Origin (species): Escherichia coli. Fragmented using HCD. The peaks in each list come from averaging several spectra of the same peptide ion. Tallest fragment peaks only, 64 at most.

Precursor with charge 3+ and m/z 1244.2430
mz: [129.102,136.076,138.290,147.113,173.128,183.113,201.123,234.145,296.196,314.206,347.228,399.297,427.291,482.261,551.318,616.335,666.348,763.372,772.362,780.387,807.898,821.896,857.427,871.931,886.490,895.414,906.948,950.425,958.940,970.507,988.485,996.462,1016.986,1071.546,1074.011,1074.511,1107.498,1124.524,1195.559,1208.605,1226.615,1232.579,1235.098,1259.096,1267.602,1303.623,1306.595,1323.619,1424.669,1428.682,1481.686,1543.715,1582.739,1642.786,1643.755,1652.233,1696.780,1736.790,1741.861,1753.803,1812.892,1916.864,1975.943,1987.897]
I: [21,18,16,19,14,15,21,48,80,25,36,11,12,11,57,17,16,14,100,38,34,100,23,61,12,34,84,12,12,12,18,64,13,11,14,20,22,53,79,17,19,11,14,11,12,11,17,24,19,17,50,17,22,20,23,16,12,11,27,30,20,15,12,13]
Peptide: VTLLGDYAHTHGYDVVAYGN(+0.98)TGTQ(+0.98)AQTDNDGFLSK
Certainty: near certain
Mods: deamidation on N20 and deamidation on Q24; Intensity explained: 69%; Bond coverage: 24 of 34; Organism: Escherichia coli
Annotated peaks: {"147.113": "y1+", "234.145": "y2+", "347.228": "y3+", "551.318": "y5+", "666.348": "y6+", "780.387": "y7+", "895.414": "y8+", "996.462": "y9+", "1124.524": "y10+", "1195.559": "y11+", "201.123": "b2+", "314.206": "b3+", "427.291": "b4+", "970.507": "b9+", "1071.546": "b10+", "1208.605": "b11+", "1428.682": "b13+", "1543.715": "b14+", "772.362": "b14++", "1642.786": "b15+", "821.896": "b15++", "1741.861": "b16+", "1812.892": "b17+", "906.948": "b17++", "1975.943": "b18+", "988.485": "b18++", "1016.986": "b19++", "1074.511": "b20++", "129.102": "y1-H2O+", "1107.498": "y10-NH3+", "1306.595": "y12-H2O+", "183.113": "b2-H2O+", "296.196": "b3-H2O+", "173.128": "a2+", "399.297": "a4+", "136.076": "imm Y"}